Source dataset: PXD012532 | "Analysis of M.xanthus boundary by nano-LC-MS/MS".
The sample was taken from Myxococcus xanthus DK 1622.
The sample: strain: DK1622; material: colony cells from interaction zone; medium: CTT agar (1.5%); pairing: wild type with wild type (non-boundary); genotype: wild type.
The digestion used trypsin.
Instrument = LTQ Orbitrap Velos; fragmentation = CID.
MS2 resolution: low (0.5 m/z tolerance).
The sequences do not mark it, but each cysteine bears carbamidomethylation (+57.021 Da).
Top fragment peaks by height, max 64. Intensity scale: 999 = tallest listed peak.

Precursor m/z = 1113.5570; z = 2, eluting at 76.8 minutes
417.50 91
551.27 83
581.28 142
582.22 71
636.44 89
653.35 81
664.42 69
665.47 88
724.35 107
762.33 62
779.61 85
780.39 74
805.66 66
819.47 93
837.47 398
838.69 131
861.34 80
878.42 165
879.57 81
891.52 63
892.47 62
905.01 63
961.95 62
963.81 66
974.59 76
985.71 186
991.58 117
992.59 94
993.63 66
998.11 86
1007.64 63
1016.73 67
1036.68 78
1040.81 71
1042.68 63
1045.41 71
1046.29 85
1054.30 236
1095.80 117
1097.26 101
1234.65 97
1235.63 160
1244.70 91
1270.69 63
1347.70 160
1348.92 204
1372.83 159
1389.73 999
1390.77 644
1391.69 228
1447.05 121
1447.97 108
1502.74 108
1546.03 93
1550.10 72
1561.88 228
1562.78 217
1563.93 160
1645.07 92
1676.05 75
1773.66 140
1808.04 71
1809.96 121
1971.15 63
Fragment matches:
1389.73 → y13
1502.74 → y14
985.71 → y19++
653.35 → b7
724.35 → b8
837.47 → b9
1347.70 → b13
1054.30 → b21++
861.34 → y9-H2O
878.42 → y17-H2O++
636.44 → b7-NH3
819.47 → b9-H2O
1390.77 → y13 M+1
Peptide call: GAQPVEAAIPFEHTTSGLNSVT, probability 90%
Modifications: none
Calculated mass: 2225.0964 Da
Matched intensity: 40%
Species: Myxococcus xanthus
Stretches of unproven order: G1-Q3, P4-A7, P10-H13, T14-V21